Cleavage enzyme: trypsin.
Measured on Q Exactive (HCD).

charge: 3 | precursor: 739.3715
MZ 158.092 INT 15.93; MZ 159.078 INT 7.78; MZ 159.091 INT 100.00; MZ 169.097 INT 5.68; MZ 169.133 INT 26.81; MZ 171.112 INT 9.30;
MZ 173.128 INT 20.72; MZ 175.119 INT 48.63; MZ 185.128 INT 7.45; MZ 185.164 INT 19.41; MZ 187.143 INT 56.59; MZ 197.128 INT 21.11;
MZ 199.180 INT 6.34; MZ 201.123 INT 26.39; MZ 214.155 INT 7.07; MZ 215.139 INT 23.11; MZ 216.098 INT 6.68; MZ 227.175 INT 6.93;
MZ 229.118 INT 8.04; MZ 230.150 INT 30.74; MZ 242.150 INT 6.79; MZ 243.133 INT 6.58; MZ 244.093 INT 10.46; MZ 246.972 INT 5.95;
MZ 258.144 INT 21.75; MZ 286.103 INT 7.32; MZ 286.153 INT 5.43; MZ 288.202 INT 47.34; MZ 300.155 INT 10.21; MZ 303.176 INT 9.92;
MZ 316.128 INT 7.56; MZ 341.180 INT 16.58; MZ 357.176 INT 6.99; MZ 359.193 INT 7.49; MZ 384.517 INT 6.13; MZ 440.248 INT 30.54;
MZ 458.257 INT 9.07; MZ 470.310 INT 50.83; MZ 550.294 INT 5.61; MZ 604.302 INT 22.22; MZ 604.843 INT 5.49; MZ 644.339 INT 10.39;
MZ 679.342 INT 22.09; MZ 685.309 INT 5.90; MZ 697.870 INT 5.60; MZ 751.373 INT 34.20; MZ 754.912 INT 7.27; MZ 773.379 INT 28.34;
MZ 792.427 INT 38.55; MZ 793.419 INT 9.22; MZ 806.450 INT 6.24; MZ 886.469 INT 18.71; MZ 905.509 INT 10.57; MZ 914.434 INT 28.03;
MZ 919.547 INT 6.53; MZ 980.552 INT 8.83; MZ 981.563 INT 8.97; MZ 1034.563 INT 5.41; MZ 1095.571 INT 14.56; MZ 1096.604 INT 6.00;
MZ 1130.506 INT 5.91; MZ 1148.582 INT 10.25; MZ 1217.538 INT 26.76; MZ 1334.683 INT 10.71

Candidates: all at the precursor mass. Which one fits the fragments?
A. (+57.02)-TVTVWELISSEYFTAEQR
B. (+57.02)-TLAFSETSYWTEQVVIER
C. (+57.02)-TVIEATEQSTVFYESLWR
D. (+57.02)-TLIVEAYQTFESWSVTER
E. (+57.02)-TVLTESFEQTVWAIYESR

A.

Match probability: 85%
Fragment ions: y(1) (175.12); y(2) (303.18); y(5) (604.30); y(6) (751.37); y(7) (914.43); y(9) (1130.51); y(10) (1217.54); b(1) (159.08); b(2) (258.14); b(3) (359.19); b(4) (458.26); b(5) (644.34); b(6) (773.38); b(7) (886.47); y(1)-NH3 (158.09); y(2)-NH3 (286.15); b(3)-H2O (341.18); b(4)-H2O (440.25); a(2) (230.15); int VT-CO (173.13); int LI-CO (199.18); int VT (201.12); int EL-CO (215.14); int LI (227.18); int EL (243.13); int WE (316.13); imm(W) (159.09)